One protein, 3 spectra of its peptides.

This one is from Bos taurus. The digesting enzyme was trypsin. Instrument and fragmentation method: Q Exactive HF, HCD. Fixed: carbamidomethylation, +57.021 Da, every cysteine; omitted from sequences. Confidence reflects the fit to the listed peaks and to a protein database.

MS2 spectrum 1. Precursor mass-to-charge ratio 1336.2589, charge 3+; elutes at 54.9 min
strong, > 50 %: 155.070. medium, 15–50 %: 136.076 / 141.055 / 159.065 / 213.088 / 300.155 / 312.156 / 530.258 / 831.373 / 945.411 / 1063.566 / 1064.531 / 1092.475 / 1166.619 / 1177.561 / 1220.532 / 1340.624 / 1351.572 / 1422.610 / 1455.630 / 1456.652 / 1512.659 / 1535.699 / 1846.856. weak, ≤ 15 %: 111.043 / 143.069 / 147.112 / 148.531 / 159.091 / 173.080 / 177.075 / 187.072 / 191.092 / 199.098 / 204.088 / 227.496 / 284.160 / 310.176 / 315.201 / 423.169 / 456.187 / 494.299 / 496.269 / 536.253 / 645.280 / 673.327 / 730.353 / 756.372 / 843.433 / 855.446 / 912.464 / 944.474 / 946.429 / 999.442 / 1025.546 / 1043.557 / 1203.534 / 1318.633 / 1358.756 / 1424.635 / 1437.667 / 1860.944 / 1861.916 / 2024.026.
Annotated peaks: 136.076 [immonium Y] | 147.112 [y1] | 159.091 [immonium W] | 187.072 [b2] | 300.155 [b3] | 310.176 [y2] | 312.156 [PDV internal] | 456.187 [DGPW internal] | 530.258 [y4] | 645.280 [y5] | 831.373 [y6] | 945.411 [y7] | 999.442 [b17^2+] | 1092.475 [y8] | 1177.561 [b10] | 1220.532 [y9] | 1340.624 [b11] | 1351.572 [y10] | 1422.610 [y11] | 1455.630 [b12] | 1512.659 [b13] | 1535.699 [y12] | 1846.856 [y15]
Proposed sequence: EGLVDYYSHIYDGPWDSYPDVLAMQFNWDGYYK [98%]

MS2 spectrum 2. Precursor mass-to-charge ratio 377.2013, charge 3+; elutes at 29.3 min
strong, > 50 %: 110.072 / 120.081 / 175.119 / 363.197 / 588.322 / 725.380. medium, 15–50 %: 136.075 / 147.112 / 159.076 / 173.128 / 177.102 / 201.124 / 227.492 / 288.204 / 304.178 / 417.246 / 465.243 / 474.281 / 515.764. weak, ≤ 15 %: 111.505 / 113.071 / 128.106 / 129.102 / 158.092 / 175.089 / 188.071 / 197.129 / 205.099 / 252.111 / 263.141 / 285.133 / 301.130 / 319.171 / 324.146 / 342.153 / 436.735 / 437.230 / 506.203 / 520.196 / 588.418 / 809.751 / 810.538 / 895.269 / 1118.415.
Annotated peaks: 110.072 [immonium H] | 120.081 [immonium F] | 158.092 [y1-17] | 159.076 [TG internal] | 173.128 [a2] | 175.119 [y1] | 177.102 [GF-28 internal] | 201.124 [b2] | 205.099 [GF internal] | 252.111 [HN internal] | 285.133 [FH internal] | 288.204 [y2] | 301.130 [NW internal] | 363.197 [y5^2+] | 436.735 [y6^2+] | 465.243 [y7^2+] | 474.281 [y3] | 515.764 [y8^2+] | 588.322 [y4] | 725.380 [y5]
Proposed sequence: VTGFHNWIR [99%]

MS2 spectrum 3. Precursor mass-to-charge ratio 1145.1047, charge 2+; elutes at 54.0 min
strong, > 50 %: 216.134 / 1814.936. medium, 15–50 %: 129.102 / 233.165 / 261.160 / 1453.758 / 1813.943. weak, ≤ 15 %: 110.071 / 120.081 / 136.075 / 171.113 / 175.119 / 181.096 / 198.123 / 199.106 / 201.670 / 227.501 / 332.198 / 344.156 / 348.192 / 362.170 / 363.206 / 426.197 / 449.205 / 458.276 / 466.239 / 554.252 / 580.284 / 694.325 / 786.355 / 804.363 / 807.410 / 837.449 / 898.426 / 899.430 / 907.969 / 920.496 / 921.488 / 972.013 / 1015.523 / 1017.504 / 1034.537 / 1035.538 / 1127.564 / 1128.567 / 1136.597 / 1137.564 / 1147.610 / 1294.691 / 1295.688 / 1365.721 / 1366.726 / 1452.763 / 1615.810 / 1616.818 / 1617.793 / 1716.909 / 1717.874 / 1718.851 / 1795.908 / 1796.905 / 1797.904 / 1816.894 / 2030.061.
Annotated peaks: 120.081 [immonium F] | 136.075 [immonium Y] | 175.119 [y1] | 233.165 [a2] | 261.160 [b2] | 332.198 [AFL internal] | 348.192 [b3] | 362.170 [PTY internal] | 449.205 [PTYS internal] | 458.276 [b4-18] | 466.239 [y3] | 580.284 [y4] | 694.325 [y5] | 807.410 [y6] | 837.449 [b7] | 920.496 [y7] | 1017.504 [y8-17] | 1034.537 [y8] | 1035.538 [y8 M+1] | 1136.597 [parent-17^2+] | 1147.610 [y9] | 1294.691 [y10] | 1295.688 [y10 M+1] | 1365.721 [y11] | 1366.726 [y11 M+1] | 1452.763 [y12] | 1453.758 [y12 M+1] | 1615.810 [y13] | 1795.908 [y15-18] | 1796.905 [y15-17] | 1797.904 [y15-17 M+1]
Proposed sequence: LFSKPTYSAFLNLLNNYQR [99%]

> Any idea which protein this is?
Uridylate-specific endoribonuclease (ENDOU, A6QLQ8).

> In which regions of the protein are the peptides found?
LFSKPTYSAFLNLLNNYQR (195-213), VTGFHNWIR (298-306), EGLVDYYSHIYDGPWDSYPDVLAMQFNWDGYYK (313-345).

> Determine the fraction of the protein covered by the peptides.
61 of the 413 residues, or 15%.